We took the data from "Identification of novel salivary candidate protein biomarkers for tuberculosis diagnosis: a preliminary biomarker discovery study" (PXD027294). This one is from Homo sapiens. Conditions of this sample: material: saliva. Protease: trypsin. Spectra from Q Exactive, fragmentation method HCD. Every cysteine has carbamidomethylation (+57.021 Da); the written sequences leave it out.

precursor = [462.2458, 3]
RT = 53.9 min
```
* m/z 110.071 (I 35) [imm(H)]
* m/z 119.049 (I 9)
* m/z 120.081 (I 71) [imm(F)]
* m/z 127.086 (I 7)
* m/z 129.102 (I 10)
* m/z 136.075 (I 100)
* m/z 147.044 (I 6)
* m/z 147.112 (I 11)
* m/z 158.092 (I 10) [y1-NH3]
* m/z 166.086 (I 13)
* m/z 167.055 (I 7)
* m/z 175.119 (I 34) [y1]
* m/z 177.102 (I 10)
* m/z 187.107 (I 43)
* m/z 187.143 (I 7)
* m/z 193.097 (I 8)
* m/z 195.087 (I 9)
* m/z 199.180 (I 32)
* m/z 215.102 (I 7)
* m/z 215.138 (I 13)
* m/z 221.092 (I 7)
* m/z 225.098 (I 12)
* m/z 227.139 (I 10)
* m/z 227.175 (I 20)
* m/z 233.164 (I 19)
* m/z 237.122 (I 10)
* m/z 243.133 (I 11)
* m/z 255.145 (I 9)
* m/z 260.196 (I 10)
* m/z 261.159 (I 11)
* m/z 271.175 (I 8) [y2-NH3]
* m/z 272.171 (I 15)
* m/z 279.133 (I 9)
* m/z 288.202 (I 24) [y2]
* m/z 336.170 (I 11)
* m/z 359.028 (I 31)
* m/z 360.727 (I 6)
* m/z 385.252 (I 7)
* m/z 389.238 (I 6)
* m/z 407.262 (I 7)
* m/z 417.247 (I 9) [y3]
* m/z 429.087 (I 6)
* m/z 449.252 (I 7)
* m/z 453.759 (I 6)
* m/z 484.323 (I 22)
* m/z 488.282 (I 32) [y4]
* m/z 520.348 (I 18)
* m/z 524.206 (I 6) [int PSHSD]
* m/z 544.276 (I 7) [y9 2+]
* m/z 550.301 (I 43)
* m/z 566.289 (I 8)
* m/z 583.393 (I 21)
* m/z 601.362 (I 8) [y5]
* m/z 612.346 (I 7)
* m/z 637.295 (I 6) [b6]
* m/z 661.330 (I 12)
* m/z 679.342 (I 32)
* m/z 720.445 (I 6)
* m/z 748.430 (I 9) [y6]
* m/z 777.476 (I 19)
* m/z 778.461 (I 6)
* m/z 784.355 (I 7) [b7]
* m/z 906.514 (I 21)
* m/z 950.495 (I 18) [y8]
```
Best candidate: LPSHSDFLAELR
Certainty: confident, 99%
Competing matches: none found
Chemical formula: C62H97N17O19 | Calculated mass: 1383.7147 Da | Precursor error: +0.7 ppm | Intensity explained: 28% | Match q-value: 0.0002 | Observed mass: 1383.716 Da
Probably mixed in: YGFIEGHVVIPR (3+), giving b2 221.092, y2 272.171, y3 385.252, y4 484.323, y5 583.393, y6 720.445, y7 777.476, y8 906.514